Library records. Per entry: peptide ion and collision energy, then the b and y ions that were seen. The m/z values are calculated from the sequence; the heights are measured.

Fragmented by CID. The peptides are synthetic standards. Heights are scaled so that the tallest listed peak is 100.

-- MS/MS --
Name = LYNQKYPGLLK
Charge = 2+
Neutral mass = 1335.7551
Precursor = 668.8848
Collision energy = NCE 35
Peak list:
260.197(8) [y2], 264.181(1) [y5^2+], 277.155(8) [b2], 324.179(1) [b5^2+],
345.713(1) [y6^2+], 373.281(3) [y3], 391.198(8) [b3], 405.711(1) [b6^2+],
409.760(2) [y7^2+], 430.302(6) [y4], 473.790(3) [y8^2+], 482.748(1) [b8^2+],
519.256(15) [b4], 527.355(80) [y5], 530.811(100) [y9^2+], 539.290(4) [b9^2+],
595.832(4) [b10^2+], 612.343(52) [y10^2+], 647.351(12) [b5], 690.419(80) [y6],
810.414(42) [b6], 818.513(50) [y7], 907.467(2) [b7], 946.572(20) [y8],
964.489(3) [b8], 1060.615(32) [y9], 1077.573(21) [b9], 1190.657(22) [b10],
1223.678(1) [y10]

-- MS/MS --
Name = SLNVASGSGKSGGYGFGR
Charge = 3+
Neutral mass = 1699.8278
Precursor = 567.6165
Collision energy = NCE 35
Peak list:
175.119(1) [y1], 190.108(1) [y3^2+], 201.123(9) [b2], 218.619(1) [y4^2+],
232.140(2) [y2], 300.150(3) [y5^2+], 315.166(14) [b3], 328.661(1) [y6^2+],
357.172(1) [y7^2+], 379.209(4) [y3], 400.688(2) [y8^2+], 414.235(25) [b4],
436.230(27) [y4], 451.241(2) [b10^2+], 464.735(4) [y9^2+], 485.272(16) [b5],
493.246(20) [y10^2+], 494.757(9) [b11^2+], 536.762(20) [y11^2+], 551.778(6) [b13^2+],
572.304(1) [b6], 599.294(7) [y5], 608.789(50) [y13^2+], 629.325(20) [b7],
633.310(15) [b14^2+], 644.307(100) [y14^2+], 656.315(6) [y6], 661.820(2) [b15^2+],
693.842(40) [y15^2+], 713.337(6) [y7], 716.357(6) [b8], 735.355(3) [b16^2+],
750.863(95) [y16^2+], 763.865(1) [b17^2+], 773.379(1) [b9], 800.369(12) [y8],
807.405(1) [y17^2+], 901.474(3) [b10], 928.464(1) [y9], 988.506(2) [b11],
1045.527(1) [b12], 1072.517(1) [y11], 1102.549(2) [b13], 1265.612(1) [b14]

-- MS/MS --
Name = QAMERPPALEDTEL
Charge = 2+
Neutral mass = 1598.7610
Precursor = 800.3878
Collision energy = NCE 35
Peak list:
261.145(2) [y2], 331.143(1) [b3], 362.192(2) [y3], 441.219(1) [b8^2+],
460.186(2) [b4], 477.219(3) [y4], 497.761(2) [b9^2+], 562.282(4) [b10^2+],
606.262(10) [y5], 616.287(98) [b5], 635.320(8) [y11^2+], 670.319(35) [b12^2+],
700.840(9) [y12^2+], 713.340(11) [b6], 719.346(17) [y6], 734.840(100) [b13^2+],
736.359(10) [y13^2+], 810.393(1) [b7], 881.430(16) [b8], 887.436(6) [y8],
984.488(79) [y9], 994.514(20) [b9], 1123.556(16) [b10], 1140.589(2) [y10],
1238.583(7) [b11], 1269.632(2) [y11], 1339.631(7) [b12], 1400.673(1) [y12],
1468.674(1) [b13], 1471.710(1) [y13]

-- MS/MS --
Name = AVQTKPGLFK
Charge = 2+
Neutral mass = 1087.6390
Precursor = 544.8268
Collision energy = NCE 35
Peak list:
171.113(13) [b2], 281.173(1) [y5^2+], 294.181(14) [y2], 299.171(19) [b3],
313.187(1) [b6^2+], 345.221(1) [y6^2+], 395.745(2) [y7^2+], 398.240(1) [b8^2+],
400.219(20) [b4], 407.265(1) [y3], 459.774(91) [y8^2+], 464.287(4) [y4],
471.774(1) [b9^2+], 509.308(36) [y9^2+], 528.314(7) [b5], 561.340(100) [y5],
625.367(2) [b6], 682.388(1) [b7], 689.434(33) [y6], 790.482(98) [y7],
795.472(9) [b8], 918.541(49) [y8], 942.541(12) [b9], 1017.609(1) [y9]